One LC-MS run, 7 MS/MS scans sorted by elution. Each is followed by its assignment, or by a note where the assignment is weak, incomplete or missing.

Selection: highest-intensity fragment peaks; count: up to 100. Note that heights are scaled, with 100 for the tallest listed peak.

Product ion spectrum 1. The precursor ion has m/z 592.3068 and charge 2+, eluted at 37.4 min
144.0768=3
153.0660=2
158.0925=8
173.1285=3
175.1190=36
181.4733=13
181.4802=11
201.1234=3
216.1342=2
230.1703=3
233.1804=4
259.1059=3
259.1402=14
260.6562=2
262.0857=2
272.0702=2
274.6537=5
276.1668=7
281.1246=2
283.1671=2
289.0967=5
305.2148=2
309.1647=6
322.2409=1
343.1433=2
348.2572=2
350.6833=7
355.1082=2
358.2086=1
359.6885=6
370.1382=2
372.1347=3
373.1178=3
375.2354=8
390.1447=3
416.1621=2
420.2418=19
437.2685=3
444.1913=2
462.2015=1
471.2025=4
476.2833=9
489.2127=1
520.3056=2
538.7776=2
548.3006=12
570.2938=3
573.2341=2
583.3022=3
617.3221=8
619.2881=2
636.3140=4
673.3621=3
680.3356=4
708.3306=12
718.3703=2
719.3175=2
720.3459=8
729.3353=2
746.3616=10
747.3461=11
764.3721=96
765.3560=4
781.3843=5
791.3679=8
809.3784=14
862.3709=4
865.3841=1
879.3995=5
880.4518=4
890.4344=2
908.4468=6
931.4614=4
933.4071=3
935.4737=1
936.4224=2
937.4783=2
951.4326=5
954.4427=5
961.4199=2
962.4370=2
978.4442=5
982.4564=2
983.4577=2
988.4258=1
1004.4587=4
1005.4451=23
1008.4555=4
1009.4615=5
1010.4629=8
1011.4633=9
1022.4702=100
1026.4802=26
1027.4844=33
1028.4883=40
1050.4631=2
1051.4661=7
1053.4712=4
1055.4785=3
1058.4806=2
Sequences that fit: {"(tmtpro)-DQC(cam)TVTR": 0.99}
Assignments: y6 at 764.3721; y1 at 175.1190; b1 at 420.2418; b4 at 809.3784; y2-NH3 at 259.1402; b2 at 548.3006; b3 at 708.3306; y6-NH3 at 747.3461; y6-H2O at 746.3616; y4 at 476.2833; y3 at 375.2354; y1-NH3 at 158.0925; b4-H2O at 791.3679; y2 at 276.1668; b5 at 908.4468; a4 at 781.3843; a3 at 680.3356; a5 at 880.4518; y5 at 636.3140; p-H2O++ at 583.3022; int QC(cam)T at 390.1447; int QC(cam)T-H2O at 372.1347; tag ion at 305.2148; y5-NH3 at 619.2881; b5-H2O at 890.4344; a2 at 520.3056; int QC(cam)TV at 489.2127; int C(cam)TVT at 462.2015; y3-NH3 at 358.2086

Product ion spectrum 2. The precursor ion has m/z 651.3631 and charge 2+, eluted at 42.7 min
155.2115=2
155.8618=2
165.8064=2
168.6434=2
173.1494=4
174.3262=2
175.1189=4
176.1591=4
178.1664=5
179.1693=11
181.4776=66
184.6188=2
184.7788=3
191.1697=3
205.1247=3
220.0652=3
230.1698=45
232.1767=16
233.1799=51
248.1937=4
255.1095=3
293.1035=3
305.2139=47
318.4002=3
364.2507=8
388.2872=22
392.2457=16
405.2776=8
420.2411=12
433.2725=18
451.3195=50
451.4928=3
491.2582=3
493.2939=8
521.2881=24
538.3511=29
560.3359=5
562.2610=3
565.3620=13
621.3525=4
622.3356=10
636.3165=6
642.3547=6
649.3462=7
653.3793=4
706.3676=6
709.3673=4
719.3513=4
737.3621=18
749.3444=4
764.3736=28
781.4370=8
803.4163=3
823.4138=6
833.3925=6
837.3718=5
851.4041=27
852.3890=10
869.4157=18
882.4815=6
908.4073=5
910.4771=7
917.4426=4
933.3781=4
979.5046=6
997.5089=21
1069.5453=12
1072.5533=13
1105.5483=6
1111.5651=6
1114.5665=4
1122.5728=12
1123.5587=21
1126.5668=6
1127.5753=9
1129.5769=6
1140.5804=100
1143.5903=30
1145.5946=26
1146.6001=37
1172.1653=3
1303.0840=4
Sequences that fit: {"(tmtpro)-SESEGGK(tmtpro)": 0.65}
Assignments: y1 at 451.3195; tag ion at 305.2139; b6 at 851.4041; b2 at 521.2881; b4 at 737.3621; b1 at 392.2457; y3 at 565.3620; a2 at 493.2939; a1 at 364.2507; y5 at 781.4370; y6 at 910.4771; p-H2O++ at 642.3547; a6 at 823.4138; b6-H2O at 833.3925; b4-H2O at 719.3513; a4 at 709.3673

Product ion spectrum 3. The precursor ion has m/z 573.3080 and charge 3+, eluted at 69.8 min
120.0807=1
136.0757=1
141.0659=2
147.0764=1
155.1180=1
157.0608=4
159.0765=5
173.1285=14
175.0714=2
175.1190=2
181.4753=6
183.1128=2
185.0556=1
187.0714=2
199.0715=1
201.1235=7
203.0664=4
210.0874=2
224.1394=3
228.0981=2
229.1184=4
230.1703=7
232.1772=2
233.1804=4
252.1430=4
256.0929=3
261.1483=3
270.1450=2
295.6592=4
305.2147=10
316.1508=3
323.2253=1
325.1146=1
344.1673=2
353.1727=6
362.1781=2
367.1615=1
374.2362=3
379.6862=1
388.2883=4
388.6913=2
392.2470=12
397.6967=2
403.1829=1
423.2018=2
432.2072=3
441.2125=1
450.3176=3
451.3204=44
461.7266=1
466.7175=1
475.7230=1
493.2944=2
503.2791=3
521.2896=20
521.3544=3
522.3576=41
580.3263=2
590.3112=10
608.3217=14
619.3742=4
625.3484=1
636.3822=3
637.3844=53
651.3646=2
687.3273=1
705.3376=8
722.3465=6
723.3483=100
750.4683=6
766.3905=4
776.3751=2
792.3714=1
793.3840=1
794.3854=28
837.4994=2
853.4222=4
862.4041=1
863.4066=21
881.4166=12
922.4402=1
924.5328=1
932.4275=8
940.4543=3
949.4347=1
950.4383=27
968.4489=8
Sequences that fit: {"(tmtpro)-SESDASSLDAK(tmtpro)": 0.99}
Assignments: b4 at 723.3483; y3 at 637.3844; y1 at 451.3204; y2 at 522.3576; b5 at 794.3854; b7-H2O at 950.4383; b6-H2O at 863.4066; b2 at 521.2896; int SL-CO at 173.1285; b3 at 608.3217; b1 at 392.2470; b6 at 881.4166; tag ion at 305.2147; b3-H2O at 590.3112; b7 at 968.4489; b4-H2O at 705.3376; int SL at 201.1235; y4 at 750.4683; int AS at 159.0765; y3-H2O at 619.3742; int SS-H2O at 157.0608; a5 at 766.3905; int SD at 203.0664; a6 at 853.4222; int LD at 229.1184; a7 at 940.4543; int SLD at 316.1508; b2-H2O at 503.2791; a2 at 493.2944; y5 at 837.4994; int SS at 175.0714; int AS-H2O at 141.0659; int DA at 187.0714; a3 at 580.3263; int SL-H2O at 183.1128; b5-H2O at 776.3751; int SSLD at 403.1829; int SS-CO at 147.0764; y6 at 924.5328; int SD-H2O at 185.0556

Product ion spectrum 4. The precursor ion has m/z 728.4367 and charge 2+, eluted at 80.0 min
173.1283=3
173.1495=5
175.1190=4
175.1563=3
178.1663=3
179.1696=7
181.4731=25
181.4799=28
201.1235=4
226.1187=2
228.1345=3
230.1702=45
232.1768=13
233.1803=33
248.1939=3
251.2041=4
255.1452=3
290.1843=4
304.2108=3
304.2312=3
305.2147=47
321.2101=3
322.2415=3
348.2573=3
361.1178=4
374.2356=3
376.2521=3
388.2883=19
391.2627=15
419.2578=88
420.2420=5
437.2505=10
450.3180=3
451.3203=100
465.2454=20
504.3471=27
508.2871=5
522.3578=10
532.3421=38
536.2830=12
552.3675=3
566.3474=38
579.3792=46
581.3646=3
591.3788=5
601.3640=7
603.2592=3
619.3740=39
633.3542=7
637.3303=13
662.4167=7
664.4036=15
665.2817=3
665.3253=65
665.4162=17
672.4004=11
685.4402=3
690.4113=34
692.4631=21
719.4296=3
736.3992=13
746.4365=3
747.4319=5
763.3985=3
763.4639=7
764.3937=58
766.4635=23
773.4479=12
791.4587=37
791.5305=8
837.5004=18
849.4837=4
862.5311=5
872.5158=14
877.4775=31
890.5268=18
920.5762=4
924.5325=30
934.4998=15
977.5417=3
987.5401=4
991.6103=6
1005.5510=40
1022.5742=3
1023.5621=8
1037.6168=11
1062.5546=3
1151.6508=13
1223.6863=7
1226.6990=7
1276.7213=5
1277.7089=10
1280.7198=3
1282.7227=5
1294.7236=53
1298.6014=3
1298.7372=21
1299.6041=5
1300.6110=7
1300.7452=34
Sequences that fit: {"(tmtpro)-NISATVDK(tmtpro)": 0.99}
Assignments: y1 at 451.3203; b1 at 419.2578; tag ion at 305.2147; b7 at 1005.5510; b3 at 619.3740; y2 at 566.3474; b2 at 532.3421; b5 at 791.4587; b4 at 690.4113; y6 at 924.5325; a2 at 504.3471; y4 at 766.4635; y5 at 837.5004; b6 at 890.5268; y3 at 665.4162; a1 at 391.2627; b6-H2O at 872.5158; b5-H2O at 773.4479; y7 at 1037.6168; b4-H2O at 672.4004; a5 at 763.4639; a4 at 662.4167; b3-H2O at 601.3640; a3 at 591.3788; a6 at 862.5311; b7-H2O at 987.5401; int IS at 201.1235; p-H2O++ at 719.4296; int IS-CO at 173.1283

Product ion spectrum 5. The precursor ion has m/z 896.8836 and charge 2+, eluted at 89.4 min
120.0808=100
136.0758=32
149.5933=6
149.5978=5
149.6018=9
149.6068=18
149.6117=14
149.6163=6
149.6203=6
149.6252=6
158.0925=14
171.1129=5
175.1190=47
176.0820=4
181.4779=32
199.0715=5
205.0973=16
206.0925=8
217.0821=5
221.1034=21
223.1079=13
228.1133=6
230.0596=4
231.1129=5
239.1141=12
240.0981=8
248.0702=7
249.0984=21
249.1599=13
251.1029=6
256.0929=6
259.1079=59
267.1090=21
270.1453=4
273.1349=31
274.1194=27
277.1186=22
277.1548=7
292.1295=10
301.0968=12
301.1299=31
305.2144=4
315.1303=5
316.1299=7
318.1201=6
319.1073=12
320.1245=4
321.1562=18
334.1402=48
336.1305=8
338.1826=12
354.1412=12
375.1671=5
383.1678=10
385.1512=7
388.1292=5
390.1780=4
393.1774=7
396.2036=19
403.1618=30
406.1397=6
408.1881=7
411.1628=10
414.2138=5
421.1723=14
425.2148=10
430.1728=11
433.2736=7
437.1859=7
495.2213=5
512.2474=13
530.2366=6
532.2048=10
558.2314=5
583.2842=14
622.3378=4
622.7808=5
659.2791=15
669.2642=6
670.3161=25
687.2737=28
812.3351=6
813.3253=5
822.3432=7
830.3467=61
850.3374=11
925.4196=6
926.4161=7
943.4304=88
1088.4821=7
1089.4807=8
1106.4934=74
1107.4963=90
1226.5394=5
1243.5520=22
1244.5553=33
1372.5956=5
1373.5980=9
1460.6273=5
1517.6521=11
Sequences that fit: {"(ac)-SFGSEHYLC(cam)SASSYR": 0.99}
Assignments: Imm-F at 120.0808; y9 M+1 at 1107.4963; y8 at 943.4304; y9 at 1106.4934; y7 at 830.3467; b2-H2O at 259.1079; b3 at 334.1402; y1 at 175.1190; y10 M+1 at 1244.5553; Imm-Y at 136.0758; int HY-CO at 273.1349; int HY at 301.1299; b4-H2O at 403.1618; b6 at 687.2737; int FGS-H2O at 274.1194; y6 at 670.3161; y10 at 1243.5520; b2 at 277.1186; int EH-H2O at 249.0984; int EH at 267.1090; y2-NH3 at 321.1562; int FG at 205.0973; a6 at 659.2791; y5 at 583.2842; y1-NH3 at 158.0925; b4 at 421.1723; int SY-CO at 223.1079; y4 at 512.2474; int YL-CO at 249.1599; int SEH at 354.1412; int C(cam)SA at 319.1073; int EH-CO at 239.1141; int C(cam)SA-H2O at 301.0968; y2 at 338.1826; int EHY at 430.1728; b7 at 850.3374; int GSEH at 411.1628; int FGS at 292.1295; y3 at 425.2148; b5-H2O at 532.2048; int SEH-H2O at 336.1305; y9-H2O M+1 at 1089.4807; y9-H2O at 1088.4821; b3-H2O at 316.1299; a4 at 393.1774; y3-NH3 at 408.1881; int YLC(cam) at 437.1859; a7 at 822.3432; int YL at 277.1548; int C(cam)S at 248.0702; y8-H2O M+1 at 926.4161; y8-H2O at 925.4196; b6-H2O at 669.2642; int SY at 251.1029; int C(cam)SAS at 406.1397; y7-H2O at 812.3351; y7-NH3 at 813.3253; int HYL at 414.2138; y11 at 1372.5956; y4-NH3 at 495.2213; int SE-H2O at 199.0715; int SE at 217.0821; int C(cam)S-H2O at 230.0596

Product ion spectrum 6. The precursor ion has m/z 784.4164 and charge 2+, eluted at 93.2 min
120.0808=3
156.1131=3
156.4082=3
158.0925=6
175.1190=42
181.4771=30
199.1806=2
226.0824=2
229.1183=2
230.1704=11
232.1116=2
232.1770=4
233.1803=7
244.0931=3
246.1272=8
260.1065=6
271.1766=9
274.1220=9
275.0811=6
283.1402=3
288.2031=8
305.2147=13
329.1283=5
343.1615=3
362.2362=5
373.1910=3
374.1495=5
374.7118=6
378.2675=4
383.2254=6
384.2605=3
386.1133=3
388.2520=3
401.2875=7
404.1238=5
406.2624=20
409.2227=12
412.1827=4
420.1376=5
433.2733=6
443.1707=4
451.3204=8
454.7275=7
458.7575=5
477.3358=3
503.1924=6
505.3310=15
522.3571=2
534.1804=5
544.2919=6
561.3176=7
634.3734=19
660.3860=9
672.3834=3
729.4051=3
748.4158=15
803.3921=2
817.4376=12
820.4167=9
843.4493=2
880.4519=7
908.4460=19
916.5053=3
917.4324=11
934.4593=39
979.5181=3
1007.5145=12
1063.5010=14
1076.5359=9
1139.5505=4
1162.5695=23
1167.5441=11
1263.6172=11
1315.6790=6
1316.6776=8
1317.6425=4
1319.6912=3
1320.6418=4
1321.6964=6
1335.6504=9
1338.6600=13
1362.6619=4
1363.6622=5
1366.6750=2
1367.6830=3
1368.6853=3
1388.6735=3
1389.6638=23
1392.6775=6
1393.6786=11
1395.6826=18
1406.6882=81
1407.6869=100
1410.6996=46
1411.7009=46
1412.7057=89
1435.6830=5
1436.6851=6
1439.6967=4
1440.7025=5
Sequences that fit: {"(tmtpro)-TVENC(cam)VC(cam)ILR": 0.99}
Assignments: y1 at 175.1190; y7 at 934.4593; y9 at 1162.5695; b1 at 406.2624; b5 at 908.4460; b3 at 634.3734; b2 at 505.3310; b4 at 748.4158; y8 at 1063.5010; tag ion at 305.2147; b6 at 1007.5145; b7 at 1167.5441; y7-NH3 at 917.4324; y5 at 660.3860; y2-NH3 at 271.1766; y6 at 820.4167; y2 at 288.2031; y4 at 561.3176; a5 at 880.4519; y3 at 401.2875; int VENC(cam) at 503.1924; y4-NH3 at 544.2919; y1-NH3 at 158.0925; int NC(cam)V at 374.1495; int C(cam)VC(cam) at 420.1376; int NC(cam)VC(cam) at 534.1804; int ENC(cam) at 404.1238; a1 at 378.2675; a7 at 1139.5505; int VEN at 343.1615; a2 at 477.3358; int VC(cam)I at 373.1910; int ENC(cam)-H2O at 386.1133; a6 at 979.5181; y3-NH3 at 384.2605; y6-NH3 at 803.3921

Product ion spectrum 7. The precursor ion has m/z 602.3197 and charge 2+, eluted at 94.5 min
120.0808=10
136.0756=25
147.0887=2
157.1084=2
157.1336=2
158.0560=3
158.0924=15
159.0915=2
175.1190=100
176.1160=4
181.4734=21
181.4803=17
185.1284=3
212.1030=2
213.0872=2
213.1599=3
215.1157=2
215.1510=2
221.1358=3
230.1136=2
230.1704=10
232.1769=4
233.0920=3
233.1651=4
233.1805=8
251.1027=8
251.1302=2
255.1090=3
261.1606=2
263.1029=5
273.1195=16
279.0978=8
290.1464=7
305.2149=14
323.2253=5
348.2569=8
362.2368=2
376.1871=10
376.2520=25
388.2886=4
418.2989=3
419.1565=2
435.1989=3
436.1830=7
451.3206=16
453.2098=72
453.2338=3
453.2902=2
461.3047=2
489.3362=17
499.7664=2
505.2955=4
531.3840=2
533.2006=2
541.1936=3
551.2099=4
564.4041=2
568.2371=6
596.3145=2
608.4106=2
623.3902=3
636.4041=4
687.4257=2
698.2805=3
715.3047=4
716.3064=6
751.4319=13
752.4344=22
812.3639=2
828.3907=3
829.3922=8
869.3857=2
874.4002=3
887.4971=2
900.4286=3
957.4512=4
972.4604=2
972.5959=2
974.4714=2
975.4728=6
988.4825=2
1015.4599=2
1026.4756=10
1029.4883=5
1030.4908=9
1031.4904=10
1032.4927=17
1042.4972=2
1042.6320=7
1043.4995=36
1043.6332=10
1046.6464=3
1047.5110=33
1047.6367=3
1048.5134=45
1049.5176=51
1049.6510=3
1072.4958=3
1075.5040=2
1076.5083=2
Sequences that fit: {"(tmtpro)-ALFDYDR": 0.99}
Assignments: y1 at 175.1190; y3 at 453.2098; Imm-Y at 136.0756; b1 at 376.2520; b2 at 489.3362; y2-NH3 at 273.1195; y1-NH3 at 158.0924; tag ion at 305.2149; b4 at 751.4319; Imm-F at 120.0808; int LFD at 376.1871; a1 at 348.2569; y3-NH3 at 436.1830; y2 at 290.1464; y4 at 568.2371; b3 at 636.4041; y5 at 715.3047; y4-NH3 at 551.2099; y6 at 828.3907; y3-H2O at 435.1989; int FDYD at 541.1936; y5-NH3 at 698.2805; y1-H2O at 157.1084; a3 at 608.4106

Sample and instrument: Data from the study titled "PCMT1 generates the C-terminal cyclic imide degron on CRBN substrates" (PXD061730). Species listed for the study: Homo sapiens and Mus musculus. Urea lysis, reduction and alkylation, methanol-chloroform precipitation, Lys-C/trypsin digestion, TMTpro 16-plex labelling, high-pH reverse-phase fractionation into 20 pooled fractions, LC-MS/MS on an Orbitrap Eclipse. Sample details: run type: fraction series; material: hippocampus; tmt channels: wild type and Crbn knockout mice (4 each); fraction: 7. The digestion used trypsin. Spectra from Orbitrap Eclipse, fragmentation method HCD.